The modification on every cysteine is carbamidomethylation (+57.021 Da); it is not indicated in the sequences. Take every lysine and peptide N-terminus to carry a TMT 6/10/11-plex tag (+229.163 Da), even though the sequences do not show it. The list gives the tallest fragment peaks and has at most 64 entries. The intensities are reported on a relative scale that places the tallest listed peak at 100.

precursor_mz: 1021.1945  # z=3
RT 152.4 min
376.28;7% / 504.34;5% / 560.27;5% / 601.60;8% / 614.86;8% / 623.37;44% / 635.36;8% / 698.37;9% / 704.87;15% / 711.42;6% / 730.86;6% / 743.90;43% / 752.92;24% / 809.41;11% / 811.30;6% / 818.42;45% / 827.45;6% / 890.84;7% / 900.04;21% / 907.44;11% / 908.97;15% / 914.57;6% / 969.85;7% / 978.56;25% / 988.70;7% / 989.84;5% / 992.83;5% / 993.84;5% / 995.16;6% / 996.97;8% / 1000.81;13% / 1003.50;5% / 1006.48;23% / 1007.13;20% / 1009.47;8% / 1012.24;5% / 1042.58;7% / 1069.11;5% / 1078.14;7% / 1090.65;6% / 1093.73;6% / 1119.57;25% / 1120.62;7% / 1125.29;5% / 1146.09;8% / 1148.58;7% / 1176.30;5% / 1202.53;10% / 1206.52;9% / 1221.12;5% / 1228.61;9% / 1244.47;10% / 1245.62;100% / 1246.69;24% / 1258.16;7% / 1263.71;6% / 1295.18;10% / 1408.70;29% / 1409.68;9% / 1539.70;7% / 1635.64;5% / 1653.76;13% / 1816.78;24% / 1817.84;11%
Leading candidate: DLYANTVLSGGTTMYPGIADR[Deamidated]MQK, good
PTMs: citrullination on R21
Calculated monoisotopic mass: 3060.5666 Da
Precursor error: -1.6 ppm
Bonds covered: 14 of 23
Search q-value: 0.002
Measured neutral mass: 3060.562 Da
Fragment assignments: 376.28 is y1, 504.34 is y2, 560.27 is b8++, 623.37 is y9++, 635.36 is y3, 704.87 is y10++, 711.42 is b12++, 752.92 is b13-H2O++ or y19+++, 818.42 is b14-H2O++, 827.45 is b14++, 900.04 is y14++ or b15-H2O++, 907.44 is y5 or b6, 908.97 is b15++, 978.56 is y6, 1006.48 is b7, 1042.58 is b18++, 1119.57 is b8, 1120.62 is b8 M+1, 1148.58 is y8, 1206.52 is b9, 1221.12 is y21++, 1228.61 is y9-NH3, 1245.62 is y9, 1246.69 is y9 M+1, 1263.71 is b10, 1408.70 is y10, 1409.68 is y10 M+1, 1539.70 is y11, 1653.76 is b14, 1816.78 is b15, 1817.84 is b15 M+1

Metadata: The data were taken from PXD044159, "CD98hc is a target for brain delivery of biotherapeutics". The origin of the sample is Homo sapiens. The digest was prepared with trypsin. Fragmentation by CID; spectra measured on Orbitrap Fusion. Expect fragment mass errors of up to 0.5 m/z.